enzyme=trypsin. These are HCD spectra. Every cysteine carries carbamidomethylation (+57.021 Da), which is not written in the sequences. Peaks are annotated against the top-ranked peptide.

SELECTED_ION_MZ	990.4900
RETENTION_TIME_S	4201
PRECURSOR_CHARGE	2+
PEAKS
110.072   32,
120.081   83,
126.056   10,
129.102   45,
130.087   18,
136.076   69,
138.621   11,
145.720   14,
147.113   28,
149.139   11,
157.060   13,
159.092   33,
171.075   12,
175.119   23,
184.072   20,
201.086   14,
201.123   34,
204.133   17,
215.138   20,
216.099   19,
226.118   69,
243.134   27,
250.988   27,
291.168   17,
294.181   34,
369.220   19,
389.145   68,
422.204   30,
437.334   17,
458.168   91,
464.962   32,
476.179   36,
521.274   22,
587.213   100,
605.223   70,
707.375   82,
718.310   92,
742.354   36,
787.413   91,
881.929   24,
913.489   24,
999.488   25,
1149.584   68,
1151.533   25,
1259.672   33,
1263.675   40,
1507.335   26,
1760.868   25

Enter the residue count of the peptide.
It has 18 residues.

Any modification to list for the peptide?
Yes. Reportable: cyclisation to pyroglutamate on the N-terminus.

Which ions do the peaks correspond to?
y1-H2O 129.102
y1-NH3 130.087
immonium Y 136.076
y1 147.113
int EA 201.086
int IS 201.123
y2 204.133
int EI-CO 215.138
int EI 243.134
y3 291.168
b3 389.145
y4 422.204
b4-H2O 458.168
b4 476.179
y5 521.274
b5-H2O 587.213
b5 605.223
y7 707.375
b6 718.310
y15-H2O++ 787.413
y11 1149.584

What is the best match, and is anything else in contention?
(-17.03)-QYNSEILEEAISVVMSGK (99%)

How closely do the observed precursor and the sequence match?
The computed m/z is 990.4852; the error is therefore +4.9 ppm.

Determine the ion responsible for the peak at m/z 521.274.
Ion y5 is the peak at m/z 521.274: the last 5 residues (VMSGK), charge 1+.